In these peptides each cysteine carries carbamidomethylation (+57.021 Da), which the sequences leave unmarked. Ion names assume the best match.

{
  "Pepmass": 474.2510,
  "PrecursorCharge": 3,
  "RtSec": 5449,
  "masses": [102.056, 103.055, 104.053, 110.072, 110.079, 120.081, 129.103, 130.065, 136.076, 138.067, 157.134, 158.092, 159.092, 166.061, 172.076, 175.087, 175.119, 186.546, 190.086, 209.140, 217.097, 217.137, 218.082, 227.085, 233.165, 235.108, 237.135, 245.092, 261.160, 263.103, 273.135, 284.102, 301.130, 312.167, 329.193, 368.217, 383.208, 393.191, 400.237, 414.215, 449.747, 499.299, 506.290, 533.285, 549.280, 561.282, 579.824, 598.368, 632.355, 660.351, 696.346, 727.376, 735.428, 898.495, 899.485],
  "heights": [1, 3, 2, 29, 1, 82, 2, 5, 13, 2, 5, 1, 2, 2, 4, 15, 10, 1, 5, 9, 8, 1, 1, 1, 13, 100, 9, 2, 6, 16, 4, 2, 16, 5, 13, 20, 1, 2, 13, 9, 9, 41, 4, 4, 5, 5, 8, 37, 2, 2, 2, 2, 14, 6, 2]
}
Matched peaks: [(175.119, "y1 +R"), (329.193, "y3 +PG"), (499.299, "y5 +VA"), (598.368, "y6 +V"), (735.428, "y7 +H"), (368.217, "y7^2"), (898.495, "y8 +Y"), (449.747, "y8^2"), (506.290, "y9^2 +L"), (579.824, "y10^2 +F"), (263.103, "b2 +DF"), (158.092, "y1-17"), (312.167, "y3-17"), (383.208, "y4-17"), (245.092, "b2-18"), (235.108, "a2"), (209.140, "internal-HV-28"), (233.165, "internal-FL-28"), (237.135, "internal-HV"), (261.160, "internal-FL"), (273.135, "internal-YH-28"), (301.130, "internal-YH"), (414.215, "internal-LYH"), (561.282, "internal-FLYH"), (110.072, "immonium H"), (120.081, "immonium F"), (136.076, "immonium Y")]
Candidate: DFFLYHVVAPGR - almost certain, 99%
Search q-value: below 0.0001
Protein's organism: Paracoccus denitrificans
Residues the ladder does not order: D1-F2, V8-A9, P10-G11

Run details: The material is from Paracoccus denitrificans PD1222. Digestion protease: trypsin. Spectra were acquired on Q Exactive.